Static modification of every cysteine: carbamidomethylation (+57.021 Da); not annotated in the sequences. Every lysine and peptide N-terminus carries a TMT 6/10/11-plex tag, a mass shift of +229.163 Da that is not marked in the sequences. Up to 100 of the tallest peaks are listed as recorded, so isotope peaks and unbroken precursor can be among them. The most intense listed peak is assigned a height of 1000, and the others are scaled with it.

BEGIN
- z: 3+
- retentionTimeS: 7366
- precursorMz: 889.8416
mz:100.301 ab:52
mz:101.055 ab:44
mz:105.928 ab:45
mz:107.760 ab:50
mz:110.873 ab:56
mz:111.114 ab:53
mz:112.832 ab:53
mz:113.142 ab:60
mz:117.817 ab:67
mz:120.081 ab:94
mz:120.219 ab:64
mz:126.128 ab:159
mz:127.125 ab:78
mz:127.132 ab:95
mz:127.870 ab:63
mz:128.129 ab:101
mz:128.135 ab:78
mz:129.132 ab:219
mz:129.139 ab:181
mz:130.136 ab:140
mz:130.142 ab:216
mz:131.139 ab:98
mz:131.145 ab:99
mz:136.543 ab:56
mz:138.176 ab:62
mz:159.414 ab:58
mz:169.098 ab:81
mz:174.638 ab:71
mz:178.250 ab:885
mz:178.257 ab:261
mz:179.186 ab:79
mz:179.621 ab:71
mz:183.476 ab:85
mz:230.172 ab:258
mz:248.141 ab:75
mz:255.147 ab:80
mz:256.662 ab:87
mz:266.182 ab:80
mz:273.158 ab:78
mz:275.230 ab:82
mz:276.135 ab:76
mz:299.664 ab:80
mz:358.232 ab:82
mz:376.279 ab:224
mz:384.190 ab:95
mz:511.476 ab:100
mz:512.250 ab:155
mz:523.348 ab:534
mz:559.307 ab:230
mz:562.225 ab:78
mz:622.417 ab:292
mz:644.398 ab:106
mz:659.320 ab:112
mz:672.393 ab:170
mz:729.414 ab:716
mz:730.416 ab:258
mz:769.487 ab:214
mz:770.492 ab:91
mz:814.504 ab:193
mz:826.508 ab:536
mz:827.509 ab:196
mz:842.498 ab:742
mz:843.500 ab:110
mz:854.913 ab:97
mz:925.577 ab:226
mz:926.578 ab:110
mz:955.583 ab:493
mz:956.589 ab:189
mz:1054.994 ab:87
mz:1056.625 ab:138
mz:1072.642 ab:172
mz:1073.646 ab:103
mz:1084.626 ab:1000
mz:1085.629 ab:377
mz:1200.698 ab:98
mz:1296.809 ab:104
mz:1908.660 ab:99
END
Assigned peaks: imm(F) at 120.081; tag reporter at 126.128; tag reporter at 127.125; tag reporter at 127.132; tag reporter at 128.129; tag reporter at 128.135; tag reporter at 129.132; tag reporter at 129.139; tag reporter at 130.136; tag reporter at 130.142; tag reporter at 131.139; tag reporter at 131.145; internal-PA at 169.098; whole tag at 230.172; internal-QF-CO at 248.141; internal-QF at 276.135; b1 at 358.232; y1 at 376.279; internal-PASQ at 384.190; internal-PASQQ at 512.250; y2 at 523.348; b3 at 559.307; y3 at 622.417; a4 at 644.398; internal-PASQQF at 659.320; b4 at 672.393; b5 at 729.414; b5 isotope at 730.416; y4 at 769.487; y4 isotope at 770.492; a6 at 814.504; y5 at 826.508; y5 isotope at 827.509; b6 at 842.498; b6 isotope at 843.500; y6 at 925.577; y6 isotope at 926.578; b7 at 955.583; b7 isotope at 956.589; a8 at 1056.625; y7 at 1072.642; y7 isotope at 1073.646; b8 at 1084.626; b8 isotope at 1085.629; y8 at 1200.698
Candidates, best first: {"QSNLGILEPASQQFVGFVFK": "99%"}
Modified residues: only the fixed ones
Formula: C119[13C]8H197N27[15N]2O33
Calculated mass: 2666.4838 Da
Precursor mass error: +7.2 ppm
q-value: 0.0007
Source protein: Peptide chain release factor 3 (prfC, B8G1M0)
Taxon: Desulfitobacterium hafniense
Precursor neutral mass: 2666.503 Da

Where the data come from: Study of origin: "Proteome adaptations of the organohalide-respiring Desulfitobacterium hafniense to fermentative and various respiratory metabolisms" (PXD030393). The sample was taken from Desulfitobacterium hafniense DCB-2. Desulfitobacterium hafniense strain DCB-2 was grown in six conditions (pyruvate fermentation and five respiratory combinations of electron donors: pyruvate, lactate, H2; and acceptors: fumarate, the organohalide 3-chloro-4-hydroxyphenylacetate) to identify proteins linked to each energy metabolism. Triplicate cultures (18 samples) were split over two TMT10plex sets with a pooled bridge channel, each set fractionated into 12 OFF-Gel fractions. The sample: strain: DCB-2; material: cells; extract: OFF-Gel peptide fraction; fraction: 07. Proteolysis was carried out with trypsin. MS2 spectra: HCD, acquired on Orbitrap Fusion Lumos.